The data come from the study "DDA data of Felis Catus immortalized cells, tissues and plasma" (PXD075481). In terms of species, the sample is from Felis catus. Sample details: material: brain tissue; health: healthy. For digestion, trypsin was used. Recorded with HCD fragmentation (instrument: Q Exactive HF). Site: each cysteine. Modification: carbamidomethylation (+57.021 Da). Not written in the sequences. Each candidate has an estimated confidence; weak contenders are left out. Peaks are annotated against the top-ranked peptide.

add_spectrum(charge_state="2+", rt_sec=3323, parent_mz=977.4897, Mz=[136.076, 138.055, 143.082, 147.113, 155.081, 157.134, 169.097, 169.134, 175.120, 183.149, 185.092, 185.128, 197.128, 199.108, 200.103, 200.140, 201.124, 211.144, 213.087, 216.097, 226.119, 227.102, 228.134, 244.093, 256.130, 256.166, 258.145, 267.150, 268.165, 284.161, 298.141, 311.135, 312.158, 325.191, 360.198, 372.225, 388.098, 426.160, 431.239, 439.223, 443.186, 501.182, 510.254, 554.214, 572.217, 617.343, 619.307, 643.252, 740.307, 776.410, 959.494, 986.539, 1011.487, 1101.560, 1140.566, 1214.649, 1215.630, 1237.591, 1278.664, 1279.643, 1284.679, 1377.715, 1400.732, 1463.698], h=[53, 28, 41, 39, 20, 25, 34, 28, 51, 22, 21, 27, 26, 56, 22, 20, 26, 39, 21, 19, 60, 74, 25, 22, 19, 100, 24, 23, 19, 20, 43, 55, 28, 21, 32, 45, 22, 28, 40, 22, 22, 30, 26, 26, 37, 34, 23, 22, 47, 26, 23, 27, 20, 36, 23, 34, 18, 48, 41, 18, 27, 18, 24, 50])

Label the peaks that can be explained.
175.120 -> y1 +R, 360.198 -> y3 +GQ, 431.239 -> y4 +A, 617.343 -> y6 +SV, 986.539 -> y9 +QQL, 1101.560 -> y10 +D, 1214.649 -> y11 +L, 1400.732 -> y12 +W, 311.135 -> b3 +[Gln->pyro-Glu]-QAQ, 426.160 -> b4 +D, 554.214 -> b5 +Q, 740.307 -> b6 +W, 155.081 -> a2, 228.134 -> internal VAG, 258.145 -> internal SVA, 443.186 -> internal AQDQ

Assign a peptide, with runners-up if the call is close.
[Gln->pyro-Glu]-QAQDQWLDQQLSVAGQR
How sure: high

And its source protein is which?
Serine/threonine-protein phosphatase CPPED1 (CPPED1, A0ABI7WIN5), residues 179 to 195.

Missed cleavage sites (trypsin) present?
Zero missed sites.

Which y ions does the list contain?
y1, y3, y4, y6, y9, y10, y11 and y12.